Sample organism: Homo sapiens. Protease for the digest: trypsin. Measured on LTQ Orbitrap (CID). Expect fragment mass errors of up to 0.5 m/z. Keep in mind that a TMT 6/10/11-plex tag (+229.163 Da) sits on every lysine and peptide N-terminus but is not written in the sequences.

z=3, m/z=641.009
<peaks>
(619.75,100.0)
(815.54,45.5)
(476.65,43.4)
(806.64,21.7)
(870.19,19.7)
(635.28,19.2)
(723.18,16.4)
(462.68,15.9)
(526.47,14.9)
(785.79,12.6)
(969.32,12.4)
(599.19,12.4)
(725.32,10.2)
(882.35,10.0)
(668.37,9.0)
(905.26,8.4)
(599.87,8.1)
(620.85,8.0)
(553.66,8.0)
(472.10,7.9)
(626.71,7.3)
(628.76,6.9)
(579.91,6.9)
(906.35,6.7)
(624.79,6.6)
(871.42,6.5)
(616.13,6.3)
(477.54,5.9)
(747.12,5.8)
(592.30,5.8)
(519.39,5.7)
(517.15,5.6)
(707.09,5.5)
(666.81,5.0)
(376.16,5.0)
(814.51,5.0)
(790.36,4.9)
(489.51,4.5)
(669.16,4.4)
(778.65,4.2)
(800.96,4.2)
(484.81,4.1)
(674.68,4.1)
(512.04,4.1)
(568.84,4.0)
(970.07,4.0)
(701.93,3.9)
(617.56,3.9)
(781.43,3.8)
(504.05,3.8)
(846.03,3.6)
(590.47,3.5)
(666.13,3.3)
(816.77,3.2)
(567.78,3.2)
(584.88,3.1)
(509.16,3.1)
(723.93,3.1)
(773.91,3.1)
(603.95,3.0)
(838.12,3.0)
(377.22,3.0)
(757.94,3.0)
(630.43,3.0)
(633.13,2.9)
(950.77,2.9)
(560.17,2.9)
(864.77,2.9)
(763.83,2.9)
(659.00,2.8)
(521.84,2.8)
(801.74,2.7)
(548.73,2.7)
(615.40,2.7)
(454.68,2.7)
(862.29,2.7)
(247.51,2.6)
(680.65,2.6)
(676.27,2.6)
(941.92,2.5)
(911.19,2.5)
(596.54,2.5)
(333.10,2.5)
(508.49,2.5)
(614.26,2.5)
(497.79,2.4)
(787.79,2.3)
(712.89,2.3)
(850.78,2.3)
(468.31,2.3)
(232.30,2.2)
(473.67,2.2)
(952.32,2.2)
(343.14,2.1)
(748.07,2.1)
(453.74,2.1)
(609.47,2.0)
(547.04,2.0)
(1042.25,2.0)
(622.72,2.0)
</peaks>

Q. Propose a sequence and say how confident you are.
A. IEPVFHVM(ox)GFSVTGR, 99%

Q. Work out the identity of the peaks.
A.
333.10,y3
343.14,b1
472.10,b2
476.65,b6(2+)
526.47,b7(2+)
599.87,b8(2+)
619.75,b9-H2O(2+) or b9-NH3(2+)
635.28,p-H2O(3+)
666.13,y6
723.18,y7
725.32,y13(2+)
785.79,b12-H2O(2+)
815.54,b5
870.19,y8
969.32,y9